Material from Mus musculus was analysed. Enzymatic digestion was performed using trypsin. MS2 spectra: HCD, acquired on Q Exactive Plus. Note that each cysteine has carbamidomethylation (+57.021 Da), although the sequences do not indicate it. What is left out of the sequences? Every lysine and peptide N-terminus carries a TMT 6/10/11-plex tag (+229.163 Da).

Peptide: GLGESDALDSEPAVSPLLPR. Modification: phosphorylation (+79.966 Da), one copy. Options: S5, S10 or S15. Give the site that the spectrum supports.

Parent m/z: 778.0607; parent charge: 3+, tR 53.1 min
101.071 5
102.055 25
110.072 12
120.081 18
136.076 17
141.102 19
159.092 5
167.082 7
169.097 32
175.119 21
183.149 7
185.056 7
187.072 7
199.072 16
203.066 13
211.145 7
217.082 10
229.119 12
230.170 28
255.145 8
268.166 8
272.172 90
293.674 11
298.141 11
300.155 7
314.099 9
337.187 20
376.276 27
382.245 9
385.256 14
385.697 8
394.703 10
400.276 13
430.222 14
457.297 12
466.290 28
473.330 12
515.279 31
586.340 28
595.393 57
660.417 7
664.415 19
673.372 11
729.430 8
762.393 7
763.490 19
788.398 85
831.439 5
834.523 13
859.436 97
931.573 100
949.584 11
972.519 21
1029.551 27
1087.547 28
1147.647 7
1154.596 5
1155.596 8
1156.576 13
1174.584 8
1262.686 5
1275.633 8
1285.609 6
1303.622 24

The ions y9++ at 515.279, y9 at 1029.551 and b11 at 1303.622 fit S15 and not S10. y9++ at 515.279, b6 at 788.398 and b7 at 859.436: consistent with S15, not with S5. The site turns out to be S15: GLGESDALDSEPAVS[Phospho]PLLPR.

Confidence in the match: 0.99
Identified fragments:
m/z 102.055: imm E
m/z 141.102: internal-PA-CO
m/z 169.097: internal-PA
m/z 175.119: y1
m/z 183.149: internal-PL-CO
m/z 185.056: internal-SD-H2O
m/z 187.072: internal-GE
m/z 199.072: internal-ES-H2O
m/z 203.066: internal-SD
m/z 211.145: internal-PL
m/z 217.082: internal-ES
m/z 229.119: internal-LD
m/z 230.170: tag ion
m/z 255.145: y2-NH3
m/z 268.166: internal-PAV
m/z 272.172: y2
m/z 298.141: internal-EPA
m/z 300.155: internal-LGE
m/z 382.245: y7-H3PO4++
m/z 385.256: y3
m/z 400.276: b2
m/z 457.297: b3
m/z 466.290: y9-H3PO4++
m/z 515.279: y9++
m/z 586.340: b4
m/z 595.393: y5
m/z 664.415: y6-H3PO4
m/z 673.372: b5
m/z 762.393: y6
m/z 763.490: y7-H3PO4
m/z 788.398: b6
m/z 831.439: a7
m/z 834.523: y8-H3PO4
m/z 859.436: b7
m/z 931.573: y9-H3PO4
m/z 972.519: b8
m/z 1029.551: y9
m/z 1087.547: b9
m/z 1147.647: y11-H3PO4
m/z 1156.576: b10-H2O
m/z 1174.584: b10
m/z 1275.633: a11
m/z 1285.609: b11-H2O
m/z 1303.622: b11